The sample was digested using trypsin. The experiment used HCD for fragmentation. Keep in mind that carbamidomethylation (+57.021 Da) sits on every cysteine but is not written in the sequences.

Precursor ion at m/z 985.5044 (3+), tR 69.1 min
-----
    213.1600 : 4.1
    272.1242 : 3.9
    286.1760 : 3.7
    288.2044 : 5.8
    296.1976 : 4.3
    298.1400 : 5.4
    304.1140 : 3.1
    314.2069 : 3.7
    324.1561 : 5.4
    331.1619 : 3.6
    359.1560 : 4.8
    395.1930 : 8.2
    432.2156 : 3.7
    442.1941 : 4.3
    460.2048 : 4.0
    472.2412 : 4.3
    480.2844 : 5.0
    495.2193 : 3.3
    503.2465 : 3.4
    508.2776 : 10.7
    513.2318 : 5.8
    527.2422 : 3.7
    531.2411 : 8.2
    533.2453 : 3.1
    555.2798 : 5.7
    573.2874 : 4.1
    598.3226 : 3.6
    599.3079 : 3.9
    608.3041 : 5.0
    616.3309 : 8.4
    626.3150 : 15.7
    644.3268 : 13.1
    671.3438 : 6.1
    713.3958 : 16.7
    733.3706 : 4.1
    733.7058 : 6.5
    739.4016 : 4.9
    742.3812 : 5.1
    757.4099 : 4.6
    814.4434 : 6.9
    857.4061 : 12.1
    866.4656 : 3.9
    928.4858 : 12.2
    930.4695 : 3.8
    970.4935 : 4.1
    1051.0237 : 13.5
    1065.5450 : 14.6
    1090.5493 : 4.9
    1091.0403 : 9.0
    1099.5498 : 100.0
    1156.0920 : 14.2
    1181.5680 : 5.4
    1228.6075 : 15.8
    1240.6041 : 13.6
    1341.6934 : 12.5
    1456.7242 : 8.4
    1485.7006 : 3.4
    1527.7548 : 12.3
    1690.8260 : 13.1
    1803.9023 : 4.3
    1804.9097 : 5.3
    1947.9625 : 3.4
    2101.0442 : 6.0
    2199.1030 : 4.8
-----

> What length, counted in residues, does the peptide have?
Residue count: 27.

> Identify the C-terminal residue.
R, that is, arginine.

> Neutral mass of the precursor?
2953.491 Da. Working: subtract the proton mass 1.00728 from the m/z, then multiply by 3.

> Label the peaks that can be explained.
288.2044 → y2 +IR
713.3958 → y6
814.4434 → y7 +T
928.4858 → y8 +N
1065.5450 → y9 +H
1228.6075 → y10 +Y
1341.6934 → y11 +I
671.3438 → y11(2+)
1456.7242 → y12 +D
1527.7548 → y13 +A
1690.8260 → y14 +Y
1803.9023 → y15 +L
2101.0442 → y18 +PEA
1051.0237 → y18(2+)
1099.5498 → y19(2+) +P
1156.0920 → y20(2+) +L
286.1760 → b3 +IAT
644.3268 → b7
757.4099 → b8 +L
1090.5493 → y19-H2O(2+)
1091.0403 → y19-NH3(2+)
527.2422 → b6-H2O
626.3150 → b7-H2O
739.4016 → b8-H2O
616.3309 → a7
213.1600 → int. VL
272.1242 → int. DGV
298.1400 → int. PEA
304.1140 → int. TSD
324.1561 → int. PPE
359.1560 → int. SDGV
395.1930 → int. PPEA
508.2776 → int. PPEAL
1804.9097 → y15+i

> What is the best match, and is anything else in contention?
IATSDGVLPPEALYADIYHNTPAQEIR
How sure: 99%

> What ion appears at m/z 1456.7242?
The peak at m/z 1456.7242 is y12: the last 12 residues (DIYHNTPAQEIR), charge 1+.

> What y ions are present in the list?
y2, y6, y7, y8, y9, y10, y11, y12, y13, y14, y15, y18, y19 and y20.